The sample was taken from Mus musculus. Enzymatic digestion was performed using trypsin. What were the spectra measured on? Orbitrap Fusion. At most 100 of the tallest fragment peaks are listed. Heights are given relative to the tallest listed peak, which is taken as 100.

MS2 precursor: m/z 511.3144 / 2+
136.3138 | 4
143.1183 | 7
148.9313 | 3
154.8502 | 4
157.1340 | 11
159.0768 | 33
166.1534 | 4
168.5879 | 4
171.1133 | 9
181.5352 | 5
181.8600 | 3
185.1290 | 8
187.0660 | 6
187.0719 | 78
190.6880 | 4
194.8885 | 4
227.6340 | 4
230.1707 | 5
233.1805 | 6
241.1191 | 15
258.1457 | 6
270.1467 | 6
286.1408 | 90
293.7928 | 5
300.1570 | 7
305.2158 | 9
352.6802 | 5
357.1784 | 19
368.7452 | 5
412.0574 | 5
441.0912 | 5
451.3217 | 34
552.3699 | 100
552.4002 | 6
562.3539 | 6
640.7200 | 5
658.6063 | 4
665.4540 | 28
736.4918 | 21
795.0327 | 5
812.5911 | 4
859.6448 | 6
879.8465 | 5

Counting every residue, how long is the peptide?
It has 7 residues.

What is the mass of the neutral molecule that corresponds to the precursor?
1020.614 Da, which is the difference m/z − 1.00728 multiplied by 2.

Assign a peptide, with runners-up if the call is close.
DAVAITK(tmtpro) [0.95]

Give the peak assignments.
451.32  y1
552.37  y2
665.45  y3
736.49  y4
368.75  y4²⁺
187.07  b2
286.14  b3
357.18  b4
159.08  a2
258.15  a3
143.12  internal-AV-CO
157.13  internal-AI-CO
171.11  internal-AV
185.13  internal-AI
305.22  cleaved tag

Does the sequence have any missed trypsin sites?
No site was missed.

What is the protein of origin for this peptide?
Vacuolar protein sorting-associated protein 45 (Vps45, P97390), residues 444 to 450.